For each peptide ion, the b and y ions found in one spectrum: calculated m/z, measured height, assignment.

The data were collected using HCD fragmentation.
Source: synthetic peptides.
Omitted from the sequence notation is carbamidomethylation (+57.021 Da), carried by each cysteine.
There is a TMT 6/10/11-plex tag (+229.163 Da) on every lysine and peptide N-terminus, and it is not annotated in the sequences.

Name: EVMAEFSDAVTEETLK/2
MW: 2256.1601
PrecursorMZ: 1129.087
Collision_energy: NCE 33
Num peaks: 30
359.213 789 b1
376.276 999 y1
458.281 889 b2
489.360 370 y2
589.322 749 b3
590.407 519 y3
660.359 609 b4
661.356 110 y10^2+
719.450 370 y4
789.401 879 b5
848.493 200 y5
936.470 340 b6
949.540 579 y6
1023.502 150 b7
1048.609 230 y7
1119.646 629 y8
1138.529 599 b8
1209.566 280 b9
1234.673 110 y9
1308.634 230 b10
1321.705 220 y10
1409.682 40 b11
1468.773 180 y11
1538.725 40 b12
1597.816 80 y12
1667.767 30 b13
1668.853 110 y13
1768.815 20 b14
1799.893 50 y14
1898.962 30 y15

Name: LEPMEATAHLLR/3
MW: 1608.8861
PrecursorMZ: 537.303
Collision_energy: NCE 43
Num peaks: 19
175.119 230 y1
269.677 170 y4^2+
288.203 100 y2
305.195 30 y5^2+
343.254 280 b1
355.719 20 y6^2+
401.287 180 y3
472.297 999 b2
538.346 180 y4
569.350 210 b3
605.310 10 b9^2+
609.383 140 y5
700.390 200 b4
710.431 110 y6
781.468 90 y7
829.433 120 b5
900.470 30 b6
910.510 60 y8
1041.551 10 y9

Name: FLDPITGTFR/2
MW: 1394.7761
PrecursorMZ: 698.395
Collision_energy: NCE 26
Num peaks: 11
175.119 60 y1
377.239 90 b1
480.257 10 y4
490.323 60 b2
605.350 999 b3
791.441 899 y7
815.486 40 b5
906.468 40 y8
1019.552 40 y9
1074.603 20 b8
1221.672 20 b9

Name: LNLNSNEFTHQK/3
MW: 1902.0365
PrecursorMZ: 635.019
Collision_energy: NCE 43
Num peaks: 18
321.200 310 y3^2+
343.254 260 b1
371.724 80 y4^2+
376.276 839 y1
445.258 20 y5^2+
457.297 679 b2
504.334 999 y2
570.381 430 b3
641.393 370 y3
684.424 420 b4
742.441 210 y4
771.456 230 b5
885.499 250 b6
889.509 60 y5
1014.542 200 b7
1018.552 30 y6
1161.610 50 b8
1219.627 30 y8

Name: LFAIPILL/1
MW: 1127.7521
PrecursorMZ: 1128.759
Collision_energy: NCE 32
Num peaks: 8
245.186 30 y2
343.254 190 b1
455.323 40 y4
490.323 260 b2
561.360 999 b3
674.444 529 b4
771.497 20 b5
884.581 30 b6

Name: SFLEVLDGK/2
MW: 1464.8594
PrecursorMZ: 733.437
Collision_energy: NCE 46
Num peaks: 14
317.202 999 b1
376.276 140 y1
433.297 979 y2
464.271 889 b2
548.324 200 y3
577.355 529 b3
661.408 160 y4
706.397 869 b4
760.477 80 y5
805.466 150 b5
889.519 30 y6
918.550 30 b6
1002.603 20 y7
1033.577 40 b7

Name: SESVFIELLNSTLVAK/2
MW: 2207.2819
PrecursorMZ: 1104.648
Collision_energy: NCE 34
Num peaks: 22
317.202 290 b1
376.276 759 y1
446.245 420 b2
447.313 999 y2
533.277 500 b3
546.381 529 y3
632.345 839 b4
659.465 300 y4
760.513 210 y5
779.414 779 b5
847.545 240 y6
892.498 619 b6
961.588 549 y7
1021.540 869 b7
1074.672 350 y8
1134.624 370 b8
1187.756 340 y9
1247.708 270 b9
1316.799 380 y10
1361.751 250 b10
1429.883 240 y11
1576.951 340 y12

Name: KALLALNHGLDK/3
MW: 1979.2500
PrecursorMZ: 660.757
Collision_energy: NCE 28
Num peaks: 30
294.218 10 b1^2+
329.736 60 b2^2+
376.276 300 y1
386.278 200 b3^2+
399.737 270 y5^2+
442.820 260 b4^2+
456.759 80 y6^2+
478.339 500 b5^2+
491.303 180 y2
513.301 30 y7^2+
534.881 270 b6^2+
548.819 20 y8^2+
587.428 60 b1
591.902 420 b7^2+
604.387 170 y3
658.465 60 b2
660.432 519 b8^2+
661.408 999 y4
688.943 140 b9^2+
745.485 40 b10^2+
771.549 100 b3
798.467 190 y5
802.998 80 b11^2+
884.633 120 b4
955.670 190 b5
1025.594 40 y7
1068.755 120 b6
1096.631 40 y8
1182.797 260 b7
1209.715 20 y9

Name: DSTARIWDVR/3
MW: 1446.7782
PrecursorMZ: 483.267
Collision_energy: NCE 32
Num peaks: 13
175.119 90 y1
274.187 549 y2
345.197 30 b1
380.711 50 b5^2+
389.214 10 y3
432.229 10 b2
530.293 30 b7^2+
533.277 40 b3
575.294 40 y4
587.806 999 b8^2+
604.314 20 b4
637.341 20 b9^2+
688.378 30 y5